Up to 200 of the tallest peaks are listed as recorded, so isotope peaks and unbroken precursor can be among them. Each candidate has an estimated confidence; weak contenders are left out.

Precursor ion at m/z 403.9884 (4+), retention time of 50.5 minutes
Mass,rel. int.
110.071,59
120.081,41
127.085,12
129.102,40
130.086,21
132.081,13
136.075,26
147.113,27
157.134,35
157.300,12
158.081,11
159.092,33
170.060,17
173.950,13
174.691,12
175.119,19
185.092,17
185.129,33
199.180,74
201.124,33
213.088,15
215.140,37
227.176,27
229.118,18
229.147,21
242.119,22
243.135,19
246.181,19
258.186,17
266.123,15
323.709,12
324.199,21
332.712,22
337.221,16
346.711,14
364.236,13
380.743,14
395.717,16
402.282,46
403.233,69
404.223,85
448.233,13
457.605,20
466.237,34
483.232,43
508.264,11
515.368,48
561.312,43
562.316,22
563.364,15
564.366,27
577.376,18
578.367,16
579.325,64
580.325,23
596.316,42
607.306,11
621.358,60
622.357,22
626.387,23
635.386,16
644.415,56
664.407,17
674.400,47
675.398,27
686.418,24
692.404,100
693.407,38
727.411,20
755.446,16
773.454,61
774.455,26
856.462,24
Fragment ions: 773.45 y6; 644.42 y5; 515.37 y4; 402.28 y3; 596.32 b5-H2O; 129.10 y1-H2O; 215.14 a2; 147.11 y1; 774.46 y6 isotope; 626.39 y10-H2O++; 130.09 y1-NH3; 727.41 b6; 457.61 y11+++; 243.14 b2; 258.19 y4++; 635.39 y10++; 578.37 y9++; 755.45 y6-H2O
Top hit: IETNRLLEELVRK
Est. probability: 99%
PTMs: none
Elemental formula: C70H125N21O22
Precursor mass error: -3.9 ppm
Explained intensity: 26%
Neutral mass: 1611.924 Da
Order not fixed by the main ion series: I1-E2, R5-L6, V11-R12

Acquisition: The study covers Homo sapiens and Mus musculus. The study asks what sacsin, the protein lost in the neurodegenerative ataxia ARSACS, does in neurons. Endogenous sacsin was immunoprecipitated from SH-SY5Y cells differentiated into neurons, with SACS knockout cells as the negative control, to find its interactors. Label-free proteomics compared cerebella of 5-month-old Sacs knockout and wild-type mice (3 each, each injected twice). Sample details: strain: C57BL/6; material: cerebellum; genotype: Sacs knockout; extract: whole tissue lysate (8 M urea); method: Orbitrap Exploris 480. Protein digestion was performed with trypsin. Ions fragmented via HCD.